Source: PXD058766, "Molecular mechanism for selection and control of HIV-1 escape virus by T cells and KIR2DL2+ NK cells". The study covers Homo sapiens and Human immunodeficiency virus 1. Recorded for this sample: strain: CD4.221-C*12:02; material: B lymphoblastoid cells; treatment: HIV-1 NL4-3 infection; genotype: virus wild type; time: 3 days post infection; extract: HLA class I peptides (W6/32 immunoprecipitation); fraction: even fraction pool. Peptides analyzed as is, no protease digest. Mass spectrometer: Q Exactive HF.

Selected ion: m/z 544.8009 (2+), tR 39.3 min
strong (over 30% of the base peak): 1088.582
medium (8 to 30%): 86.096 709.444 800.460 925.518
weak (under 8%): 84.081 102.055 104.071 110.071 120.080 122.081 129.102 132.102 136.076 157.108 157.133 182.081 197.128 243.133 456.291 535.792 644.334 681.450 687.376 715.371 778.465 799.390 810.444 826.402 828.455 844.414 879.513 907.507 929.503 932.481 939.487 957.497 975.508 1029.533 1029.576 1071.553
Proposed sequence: RTKEEALEL [99%]
Modifications: none
Formula: C46H81N13O17
Calculated monoisotopic mass: 1087.5873 Da
Intensity explained: 24%
Bond coverage: 4 of 8
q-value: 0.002
Fragment assignments: 84.081 (immonium K-17), 86.096 (immonium L/I), 102.055 (immonium E), 132.102 (y1), 243.133 (y2-18), 535.792 (prec-18^2+), 644.334 (b5), 687.376 (a6), 715.371 (b6), 800.460 (a7), 810.444 (b7-18), 828.455 (b7), 929.503 (a8), 939.487 (b8-18), 957.497 (b8)